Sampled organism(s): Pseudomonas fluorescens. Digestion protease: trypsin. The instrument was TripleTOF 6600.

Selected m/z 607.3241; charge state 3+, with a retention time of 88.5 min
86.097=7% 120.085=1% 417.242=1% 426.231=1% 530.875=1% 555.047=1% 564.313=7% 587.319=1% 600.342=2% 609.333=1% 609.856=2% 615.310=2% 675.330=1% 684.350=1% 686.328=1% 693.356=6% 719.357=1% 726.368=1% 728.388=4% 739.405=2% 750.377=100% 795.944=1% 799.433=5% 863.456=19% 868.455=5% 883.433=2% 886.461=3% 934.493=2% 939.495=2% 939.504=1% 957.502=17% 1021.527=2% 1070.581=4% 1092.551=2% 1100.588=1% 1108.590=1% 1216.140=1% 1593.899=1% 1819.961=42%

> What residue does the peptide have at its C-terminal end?
R = arginine.

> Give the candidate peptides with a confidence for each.
GATKEGALASALGEFIER [very strong]

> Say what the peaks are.
L/I immonium 86.097
y3 417.242
y4 564.313
b7 615.310
y5 693.356
b8 728.388
y6 750.377
b9 799.433
y7 863.456
b10-H2O 868.455
b10 886.461
y8 934.493
b11-H2O 939.495
b11 957.502
y9 1021.527
b12 1070.581
y10 1092.551
prec 1819.961

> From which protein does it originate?
YcaO domain-containing protein (PS928_04770, A0A5E7V5Y5), residues 208 to 225 (shared; other genes: 50).